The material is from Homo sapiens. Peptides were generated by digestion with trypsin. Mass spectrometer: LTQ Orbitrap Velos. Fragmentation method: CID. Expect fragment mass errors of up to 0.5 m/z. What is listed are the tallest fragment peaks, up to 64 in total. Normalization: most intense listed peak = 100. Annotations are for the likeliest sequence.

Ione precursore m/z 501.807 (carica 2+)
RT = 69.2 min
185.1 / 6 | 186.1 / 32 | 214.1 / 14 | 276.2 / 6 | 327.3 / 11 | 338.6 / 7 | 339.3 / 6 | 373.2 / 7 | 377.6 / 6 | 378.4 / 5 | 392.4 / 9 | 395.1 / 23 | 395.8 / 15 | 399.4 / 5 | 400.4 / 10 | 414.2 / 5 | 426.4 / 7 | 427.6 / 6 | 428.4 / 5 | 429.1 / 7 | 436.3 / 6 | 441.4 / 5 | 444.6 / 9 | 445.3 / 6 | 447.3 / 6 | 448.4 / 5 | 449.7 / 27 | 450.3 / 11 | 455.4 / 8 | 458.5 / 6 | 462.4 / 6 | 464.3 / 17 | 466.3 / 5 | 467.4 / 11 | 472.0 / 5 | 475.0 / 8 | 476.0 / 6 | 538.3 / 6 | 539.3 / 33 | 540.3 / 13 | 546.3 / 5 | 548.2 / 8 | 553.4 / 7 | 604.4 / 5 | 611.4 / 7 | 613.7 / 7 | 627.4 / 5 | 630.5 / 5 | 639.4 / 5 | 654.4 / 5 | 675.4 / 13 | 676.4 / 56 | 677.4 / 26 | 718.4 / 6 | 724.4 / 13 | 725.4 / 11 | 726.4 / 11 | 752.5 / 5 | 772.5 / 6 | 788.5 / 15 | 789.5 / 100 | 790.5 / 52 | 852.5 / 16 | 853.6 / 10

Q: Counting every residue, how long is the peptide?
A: 8 residues in total.

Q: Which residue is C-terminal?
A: Residue: lysine (K).

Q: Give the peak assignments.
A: 392.4 = y(3) | 539.3 = y(4) | 676.4 = y(5) | 789.5 = y(6) | 214.1 = b(2) | 327.3 = b(3) | 464.3 = b(4) | 611.4 = b(5) | 724.4 = b(6) | 852.5 = b(7) | 772.5 = y(6)-NH3 | 447.3 = b(4)-NH3 | 186.1 = a(2) | 540.3 = y(4) iso1 | 677.4 = y(5) iso1 | 790.5 = y(6) iso1 | 853.6 = b(7) iso1

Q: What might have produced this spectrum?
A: NVLHFLQK(+4)
Estimated confidence: 99%

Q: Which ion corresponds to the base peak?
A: The peak at m/z 789.5 belongs to y(6), i.e. the last 6 residues (LHFLQK), charge 1+.